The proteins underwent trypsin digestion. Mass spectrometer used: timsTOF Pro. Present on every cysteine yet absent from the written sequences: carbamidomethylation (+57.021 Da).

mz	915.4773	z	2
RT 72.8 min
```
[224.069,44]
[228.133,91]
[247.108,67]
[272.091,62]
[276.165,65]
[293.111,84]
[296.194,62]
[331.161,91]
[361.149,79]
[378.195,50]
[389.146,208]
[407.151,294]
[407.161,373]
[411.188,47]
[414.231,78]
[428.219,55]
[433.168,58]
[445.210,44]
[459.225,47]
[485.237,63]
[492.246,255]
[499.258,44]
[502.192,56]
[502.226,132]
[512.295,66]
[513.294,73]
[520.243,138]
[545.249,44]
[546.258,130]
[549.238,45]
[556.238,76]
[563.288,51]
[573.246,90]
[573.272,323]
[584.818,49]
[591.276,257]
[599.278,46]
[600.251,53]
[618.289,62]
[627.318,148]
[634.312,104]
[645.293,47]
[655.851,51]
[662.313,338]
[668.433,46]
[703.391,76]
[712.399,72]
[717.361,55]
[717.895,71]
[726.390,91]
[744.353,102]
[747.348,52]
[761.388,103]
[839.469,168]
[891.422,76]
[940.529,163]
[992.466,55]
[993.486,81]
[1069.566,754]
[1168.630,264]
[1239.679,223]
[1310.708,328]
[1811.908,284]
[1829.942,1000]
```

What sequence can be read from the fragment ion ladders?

Precursor: m/z 915.4773; charge: 2+; neutral mass: 1828.940 Da.

Take water plus a proton (19.018) as the start and read the y series from the C-terminus:
y2 276.165: +257.147 = possibly E + K, or R + T
y4 512.295: +236.130 = possibly H + V
y5 627.318: +115.023 = D
y6 726.390: +99.072 = V
y7 839.469: +113.079 = L/I
y8 940.529: +101.060 = T
y9 1069.566: +129.037 = a mass that would fit E
y10 1168.630: +99.064 = V
y11 1239.679: +71.049 = A
y12 1310.708: +71.029 = A
Final y -> MH+: 519.24 = a gap, left open

With a proton (1.007) as the starting point, the b ladder from the N-terminus reads:
b2 293.111: +292.104 = possibly E + Y
b3 407.161: +114.050 = N
b4 520.243: +113.082 = L/I
b5 591.276: +71.033 = A
b6 662.313: +71.037 = A
b7 761.388: +99.075 = V

These steps get as far as (292.104 Da)NLAAV(129.037 Da)TLVD(236.130 Da)(257.147 Da), leaving the gaps open. L is written for L/I.

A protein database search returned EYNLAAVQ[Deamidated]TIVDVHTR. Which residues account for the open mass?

292.104 = EY (calculated 292.106)
129.037 = Q[Deamidated] (calculated 129.043)
236.130 = VH (calculated 236.127)
257.147 = TR (calculated 257.149)
The whole peptide comes to 1828.932 Da, against 1828.940 measured.

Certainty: confident
Peaks accounted for: y2+ = 276.165, y4+ = 512.295, y5+ = 627.318, y6+ = 726.390, y7+ = 839.469, y8+ = 940.529, y9+ = 1069.566, y10+ = 1168.630, y10++ = 584.818, y11+ = 1239.679, y12+ = 1310.708, y12++ = 655.851, y13++ = 712.399, b2+ = 293.111, b3+ = 407.161, b4+ = 520.243, b5+ = 591.276, b6+ = 662.313, b7+ = 761.388, y13-H2O++ = 703.391, b3-H2O+ = 389.146, b4-H2O+ = 502.226, b5-H2O+ = 573.272, b6-NH3+ = 645.293, b7-NH3+ = 744.353, a4+ = 492.246, precursor+ = 1829.942, int NL = 228.133